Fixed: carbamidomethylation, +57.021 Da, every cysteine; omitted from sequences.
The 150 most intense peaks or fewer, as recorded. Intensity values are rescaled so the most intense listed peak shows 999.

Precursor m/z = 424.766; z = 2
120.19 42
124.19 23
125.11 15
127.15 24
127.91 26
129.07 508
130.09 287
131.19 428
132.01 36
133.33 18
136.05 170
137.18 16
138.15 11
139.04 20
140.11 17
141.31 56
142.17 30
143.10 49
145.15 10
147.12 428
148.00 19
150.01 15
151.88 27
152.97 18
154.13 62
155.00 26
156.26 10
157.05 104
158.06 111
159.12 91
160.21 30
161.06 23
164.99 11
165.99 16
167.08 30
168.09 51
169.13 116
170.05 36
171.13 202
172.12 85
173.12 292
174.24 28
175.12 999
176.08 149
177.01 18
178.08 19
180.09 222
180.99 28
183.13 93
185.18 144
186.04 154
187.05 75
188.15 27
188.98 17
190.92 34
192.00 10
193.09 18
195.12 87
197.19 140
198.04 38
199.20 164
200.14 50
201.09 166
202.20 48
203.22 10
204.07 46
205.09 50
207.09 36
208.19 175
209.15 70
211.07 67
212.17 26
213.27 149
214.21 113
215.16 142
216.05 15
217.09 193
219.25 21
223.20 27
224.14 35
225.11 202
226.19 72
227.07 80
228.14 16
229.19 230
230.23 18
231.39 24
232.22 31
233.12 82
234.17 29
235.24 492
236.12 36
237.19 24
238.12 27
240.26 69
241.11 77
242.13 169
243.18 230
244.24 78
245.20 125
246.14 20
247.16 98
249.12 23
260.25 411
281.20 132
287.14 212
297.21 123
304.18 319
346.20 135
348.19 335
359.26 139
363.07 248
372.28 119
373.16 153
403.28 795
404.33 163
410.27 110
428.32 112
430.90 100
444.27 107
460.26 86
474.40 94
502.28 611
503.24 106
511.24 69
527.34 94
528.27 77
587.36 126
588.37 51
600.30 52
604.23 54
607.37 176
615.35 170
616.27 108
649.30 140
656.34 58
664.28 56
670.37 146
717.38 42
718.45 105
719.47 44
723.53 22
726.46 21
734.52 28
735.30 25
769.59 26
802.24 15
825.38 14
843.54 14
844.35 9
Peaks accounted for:
| m/z | ion |
|---|---|
| 129.07 | y1-H2O |
| 136.05 | immonium Y |
| 147.12 | y1 |
| 224.14 | b2-H2O |
| 225.11 | b2-NH3 |
| 242.13 | b2 |
| 243.18 | y2-NH3 |
| 260.25 | y2 |
| 304.18 | y5^2 |
| 373.16 | y3 |
| 444.27 | y4 |
| 607.37 | y5 |
Candidate: LQYALLK (confidence 98%)
Modified residues: none; Molecular formula: C41H69N9O10; Monoisotopic mass: 847.5167 Da; Share of listed intensity explained: 18%; Source protein: 3-hydroxybutyryl-CoA dehydrogenase (MSMEG_6791, A0R761); Residues: 194-200; Neutral mass: 847.517 Da; Order not fixed by the main ion series: L1-Q2

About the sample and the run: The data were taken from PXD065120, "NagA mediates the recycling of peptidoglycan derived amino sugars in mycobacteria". Sampled organism(s): Mycolicibacterium smegmatis. Recorded for this sample: material: whole cells; medium: Middlebrook 7H9; time: mid-exponential phase (OD600 0.8); genotype: wild type. Cleaved with trypsin. Acquired on Orbitrap Fusion. Fragment tolerance: 0.5 m/z.